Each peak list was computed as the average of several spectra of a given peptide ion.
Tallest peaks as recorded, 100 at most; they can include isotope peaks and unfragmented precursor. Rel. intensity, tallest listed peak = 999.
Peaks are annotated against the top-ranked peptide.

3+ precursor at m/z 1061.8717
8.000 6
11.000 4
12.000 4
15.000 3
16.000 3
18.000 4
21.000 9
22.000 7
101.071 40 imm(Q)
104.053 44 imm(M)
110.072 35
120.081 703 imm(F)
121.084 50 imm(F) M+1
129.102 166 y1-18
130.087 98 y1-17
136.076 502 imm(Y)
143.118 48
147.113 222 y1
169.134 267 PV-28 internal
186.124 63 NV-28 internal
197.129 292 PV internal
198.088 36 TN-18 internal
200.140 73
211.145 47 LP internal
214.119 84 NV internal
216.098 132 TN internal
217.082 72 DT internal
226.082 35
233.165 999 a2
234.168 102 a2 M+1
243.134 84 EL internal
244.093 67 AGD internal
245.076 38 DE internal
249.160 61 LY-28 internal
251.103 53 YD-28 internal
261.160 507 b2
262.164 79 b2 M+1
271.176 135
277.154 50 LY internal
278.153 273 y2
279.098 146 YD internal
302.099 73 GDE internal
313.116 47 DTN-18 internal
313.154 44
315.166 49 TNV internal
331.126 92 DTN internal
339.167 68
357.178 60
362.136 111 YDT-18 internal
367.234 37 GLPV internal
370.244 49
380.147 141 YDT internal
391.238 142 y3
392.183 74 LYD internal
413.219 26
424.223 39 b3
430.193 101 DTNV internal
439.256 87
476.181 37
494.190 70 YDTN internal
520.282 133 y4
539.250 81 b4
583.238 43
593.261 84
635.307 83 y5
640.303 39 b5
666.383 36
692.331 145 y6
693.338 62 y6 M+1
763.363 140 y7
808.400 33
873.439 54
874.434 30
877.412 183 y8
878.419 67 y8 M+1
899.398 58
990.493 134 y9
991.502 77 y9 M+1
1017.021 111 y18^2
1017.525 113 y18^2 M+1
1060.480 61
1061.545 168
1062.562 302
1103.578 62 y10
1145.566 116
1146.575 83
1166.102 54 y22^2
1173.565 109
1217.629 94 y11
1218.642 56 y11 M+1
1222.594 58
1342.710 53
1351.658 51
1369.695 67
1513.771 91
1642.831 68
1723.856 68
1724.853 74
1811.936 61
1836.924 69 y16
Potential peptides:
* FLYDTNVGAGLPVIENLQNLLNAGDELMK with a sodium ion in place of a proton (+21.982 Da); the site is not settled (99%)
Protein match: Bifunctional aspartokinase/homoserine dehydrogenase 1 (thrA, P00561)
Residues: 603-631

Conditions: In terms of species, the sample is from Escherichia coli. Fragmentation: HCD.